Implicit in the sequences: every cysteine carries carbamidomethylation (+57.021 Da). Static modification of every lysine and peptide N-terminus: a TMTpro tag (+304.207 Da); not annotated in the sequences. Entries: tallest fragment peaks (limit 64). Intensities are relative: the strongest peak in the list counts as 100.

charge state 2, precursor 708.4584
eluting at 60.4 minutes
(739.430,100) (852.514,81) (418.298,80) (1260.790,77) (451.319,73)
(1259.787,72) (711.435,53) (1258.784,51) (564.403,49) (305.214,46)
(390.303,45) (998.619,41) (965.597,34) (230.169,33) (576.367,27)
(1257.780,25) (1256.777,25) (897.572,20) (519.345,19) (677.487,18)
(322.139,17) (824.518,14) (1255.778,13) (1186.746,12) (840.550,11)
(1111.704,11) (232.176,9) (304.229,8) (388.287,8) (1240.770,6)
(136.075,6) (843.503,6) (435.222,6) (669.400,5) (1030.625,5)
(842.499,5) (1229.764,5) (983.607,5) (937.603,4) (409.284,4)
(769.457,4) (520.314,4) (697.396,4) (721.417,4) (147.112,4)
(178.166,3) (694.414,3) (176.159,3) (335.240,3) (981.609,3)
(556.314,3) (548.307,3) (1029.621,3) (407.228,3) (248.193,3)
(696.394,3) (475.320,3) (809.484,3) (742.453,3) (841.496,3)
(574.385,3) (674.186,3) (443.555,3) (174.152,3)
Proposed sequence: ITGYIIK
Estimated confidence: very strong, 99%
Chemical formula: C55[13C]14H116N10[15N]4O16 | Bond coverage: 6 of 6 | Source protein: Fibronectin (FN1, P02751) | Taxon: Homo sapiens | Order not fixed by the main ion series: none
Labelled peaks: 136.08 (Imm-Y) | 305.21 (tag ion) | 322.14 (internal TGY) | 390.30 (a1) | 418.30 (b1) | 435.22 (internal TGYI) | 451.32 (y1) | 519.35 (b2) | 564.40 (y2) | 576.37 (b3) | 677.49 (y3) | 711.44 (a4) | 721.42 (b4-18) | 739.43 (b4) | 824.52 (a5) | 840.55 (y4) | 852.51 (b5) | 897.57 (y5) | 937.60 (a6) | 965.60 (b6) | 998.62 (y6)

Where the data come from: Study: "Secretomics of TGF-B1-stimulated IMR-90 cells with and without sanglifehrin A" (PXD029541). Species of origin: Homo sapiens. The sample: strain: IMR-90; material: lung fibroblast culture supernatant (secretome); method: TMT multiplexed, Orbitrap Fusion Lumos; extract: tryptic peptides. Proteolysis: trypsin.